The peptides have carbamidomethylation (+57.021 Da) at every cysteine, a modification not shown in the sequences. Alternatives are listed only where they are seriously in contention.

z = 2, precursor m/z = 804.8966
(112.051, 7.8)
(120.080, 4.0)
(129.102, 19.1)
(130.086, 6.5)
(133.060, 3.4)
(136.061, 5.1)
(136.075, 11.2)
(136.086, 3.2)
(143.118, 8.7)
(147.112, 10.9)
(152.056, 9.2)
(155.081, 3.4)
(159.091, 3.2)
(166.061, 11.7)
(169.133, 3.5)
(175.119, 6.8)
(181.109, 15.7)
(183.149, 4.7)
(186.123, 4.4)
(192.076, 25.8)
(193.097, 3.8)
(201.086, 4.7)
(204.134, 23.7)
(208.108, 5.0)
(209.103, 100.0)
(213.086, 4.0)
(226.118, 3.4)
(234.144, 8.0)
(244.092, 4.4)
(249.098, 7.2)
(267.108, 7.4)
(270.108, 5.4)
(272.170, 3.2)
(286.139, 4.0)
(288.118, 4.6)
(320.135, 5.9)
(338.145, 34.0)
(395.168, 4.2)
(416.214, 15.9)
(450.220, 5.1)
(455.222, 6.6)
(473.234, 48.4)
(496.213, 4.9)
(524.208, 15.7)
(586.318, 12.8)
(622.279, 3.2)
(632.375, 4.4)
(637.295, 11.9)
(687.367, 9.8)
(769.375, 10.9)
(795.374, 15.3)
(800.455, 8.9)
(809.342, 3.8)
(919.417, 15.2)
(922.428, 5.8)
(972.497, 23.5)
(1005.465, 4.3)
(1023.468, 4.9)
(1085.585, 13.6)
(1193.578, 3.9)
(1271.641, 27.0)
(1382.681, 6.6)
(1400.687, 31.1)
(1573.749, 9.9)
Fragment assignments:
m/z 147.112: y1
m/z 204.134: y2
m/z 416.214: y4
m/z 473.234: y5
m/z 586.318: y6
m/z 687.367: y7
m/z 800.455: y8
m/z 972.497: y10
m/z 1085.585: y11
m/z 1271.641: y13
m/z 1400.687: y14
m/z 769.375: y15(2+)
m/z 209.103: b2
m/z 338.145: b3
m/z 395.168: b4
m/z 524.208: b5
m/z 637.295: b6
m/z 809.342: b8
m/z 922.428: b9
m/z 1023.468: b10
m/z 1193.578: b12
m/z 129.102: y1-H2O
m/z 130.086: y1-NH3
m/z 186.123: y2-H2O
m/z 455.222: y5-H2O
m/z 1382.681: y14-H2O
m/z 320.135: b3-H2O
m/z 1005.465: b10-H2O
m/z 181.109: a2
m/z 496.213: a5
m/z 155.081: GP internal
m/z 213.086: PD internal
m/z 249.098: HE-H2O internal
m/z 267.108: HE internal
m/z 270.108: GPD internal
m/z 286.139: IGD internal
Sequence: AHEGEIGDLTLGPDGK
Conf.: 0.99
Mods: none
Elemental formula: C68H109N19O26
Matched intensity: 73%
From protein: Guanine nucleotide-exchange factor SEC12 (Preb, Q9WUQ2)
Taxon: Mus musculus
Order taken from the database: G7-D8, P13-D14

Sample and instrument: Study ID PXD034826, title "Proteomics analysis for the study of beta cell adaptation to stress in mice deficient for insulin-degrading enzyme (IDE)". Material from Mus musculus was analysed. Recorded for this sample: strain: NOD; material: pancreatic islets. Protease for the digest: trypsin. Data acquired on timsTOF. Multiply charged fragments may be listed at their singly charged m/z, since the data were charge-deconvoluted.